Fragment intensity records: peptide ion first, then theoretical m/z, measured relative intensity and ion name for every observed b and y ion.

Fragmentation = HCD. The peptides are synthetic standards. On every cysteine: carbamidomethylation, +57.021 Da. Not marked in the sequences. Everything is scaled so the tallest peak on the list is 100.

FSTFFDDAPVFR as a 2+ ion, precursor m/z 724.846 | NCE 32
175.119	10	y1
235.108	11	b2
322.187	5	y2
336.155	10	b3
483.224	3	b4
483.738	7	y8 2+
518.309	22	y4
589.346	77	y5
704.373	34	y6
819.400	100	y7
966.468	100	y8
1113.536	27	y9
1214.584	13	y10
1301.616	7	y11

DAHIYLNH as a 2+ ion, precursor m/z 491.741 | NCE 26
156.077	59	y1
187.071	1	b2
270.120	18	y2
324.130	69	b3
383.204	10	y3
398.709	100	y6 2+
434.227	22	y7 2+
437.214	33	b4
546.267	47	y4
600.278	16	b5
659.351	42	y5
713.362	17	b6
796.410	5	y6
827.405	21	b7

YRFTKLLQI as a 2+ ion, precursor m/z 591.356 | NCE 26
132.102	2	y1
260.160	49	y2
320.172	9	b2
373.245	16	y3
405.237	7	b6 2+
461.779	16	b7 2+
467.240	3	b3
486.329	3	y4
509.824	1	y8 2+
525.808	65	b8 2+
568.288	10	b4
614.424	3	y5
696.383	24	b5
809.467	43	b6
862.540	7	y7
922.551	100	b7
1050.609	2	b8

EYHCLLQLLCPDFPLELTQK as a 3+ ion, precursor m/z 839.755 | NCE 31
147.113	11	y1
275.171	6	y2
376.219	18	y3
408.689	5	b6 2+
414.745	10	y7 2+
430.172	8	b3
472.718	26	b7 2+
488.279	6	y8 2+
489.303	19	y4
529.260	29	b8 2+
585.802	3	b9 2+
590.203	13	b4
594.319	24	y10 2+
618.346	17	y5
665.818	4	b10 2+
674.334	16	y11 2+
703.287	27	b5
731.430	8	y6
816.371	39	b6
828.483	76	y7
944.429	71	b7
975.551	33	y8
1044.547	2	y17 2+
1057.514	64	b8
1090.578	14	y9
1170.598	28	b9
1187.631	100	y10
1330.628	12	b10
1347.661	26	y11
1460.745	4	y12

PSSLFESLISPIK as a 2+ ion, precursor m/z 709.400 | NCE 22
147.113	14	y1
185.092	46	b2
272.124	25	b3
357.250	43	y3
385.208	51	b4
444.282	100	y4
532.277	31	b5
557.366	25	y5
661.319	23	b6
670.450	11	y6
748.351	9	b7
757.482	42	y7
861.435	18	b8
886.524	53	y8
974.519	58	b9
1033.593	68	y9
1061.551	21	b10
1146.677	16	y10
1233.709	38	y11
1271.688	9	b12
1320.741	21	y12

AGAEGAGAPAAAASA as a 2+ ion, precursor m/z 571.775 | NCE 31
200.103	29	b3
248.124	24	y3
329.146	32	b4
386.167	19	b5
457.204	36	b6
514.226	17	b7
558.288	56	y7
585.263	100	b8
753.353	84	b10
824.390	84	b11
895.427	39	b12

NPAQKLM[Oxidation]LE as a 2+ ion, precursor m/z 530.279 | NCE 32
148.060	100	y1
212.103	45	b2
261.145	48	y2
283.140	18	b3
325.183	5	y5 2+
408.180	12	y3
411.199	5	b4
473.257	62	y8 2+
521.264	12	y4
649.359	25	y5
652.378	7	b6
777.417	28	y6
799.413	12	b7
848.455	35	y7

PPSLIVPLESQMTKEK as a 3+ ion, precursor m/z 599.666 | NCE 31
147.113	7	y1
195.113	2	b2
276.155	5	y2
282.145	2	b3
318.673	1	y5 2+
382.702	2	y6 2+
395.229	10	b4
404.250	6	y3
426.218	16	y7 2+
490.740	7	y8 2+
505.298	14	y4
508.313	35	b5
547.282	2	y9 2+
595.808	41	y10 2+
607.381	100	b6
636.339	21	y5
645.342	4	y11 2+
701.884	3	y12 2+
704.434	1	b7
758.426	4	y13 2+
764.397	8	y6
801.942	6	y14 2+
817.518	20	b8
825.942	3	b15 2+
850.469	11	y15 2+
851.429	34	y7
946.561	9	b9
980.472	24	y8
1033.593	1	b10
1093.556	7	y9
1161.651	2	b11
1190.609	23	y10
1289.677	3	y11

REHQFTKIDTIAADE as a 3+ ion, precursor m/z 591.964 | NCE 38
148.060	100	y1
263.087	60	y2
276.138	13	b4 2+
286.151	8	b2
334.124	5	y3
349.672	5	b5 2+
400.196	9	b6 2+
423.210	29	b3
464.243	13	b7 2+
520.785	14	b8 2+
551.268	24	b4
578.299	12	b9 2+
628.823	19	b10 2+
685.365	6	b11 2+
698.337	27	b5
799.385	25	b6
927.480	10	b7
1155.591	8	b9

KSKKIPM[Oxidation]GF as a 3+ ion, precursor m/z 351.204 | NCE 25
166.086	100	y1
216.134	9	b2
223.108	48	y2
236.666	2	b4 2+
293.208	14	b5 2+
341.734	7	b6 2+
344.229	10	b3
370.143	8	y3
415.252	22	b7 2+
443.763	58	b8 2+
462.255	26	y8 2+
467.196	31	y4
472.324	5	b4
585.408	8	b5

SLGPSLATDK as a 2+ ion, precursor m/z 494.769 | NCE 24
147.113	1	y1
201.123	36	b2
258.145	9	b3
262.140	1	y2
317.674	1	y6 2+
355.198	1	b4
363.187	2	y3
366.200	16	y7 2+
394.711	32	y8 2+
434.225	5	y4
442.230	1	b5
451.253	4	y9 2+
547.309	2	y5
555.314	1	b6
626.351	1	b7
634.341	5	y6
727.398	1	b8
731.393	15	y7
788.415	100	y8
842.425	1	b9
901.499	1	y9

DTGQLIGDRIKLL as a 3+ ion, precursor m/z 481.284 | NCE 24
132.102	2	y1
217.082	26	b2
245.186	4	y2
274.103	1	b3
321.737	1	y5 2+
373.281	1	y3
379.250	1	y6 2+
402.162	3	b4
407.761	15	y7 2+
464.303	20	y8 2+
486.365	1	y4
515.246	2	b5
520.845	29	y9 2+
584.874	9	y10 2+
613.385	100	y11 2+
628.330	1	b6
642.466	1	y5
655.875	2	b12 2+
663.909	2	y12 2+
757.493	1	y6
814.515	5	y7
927.599	3	y8
1040.683	2	y9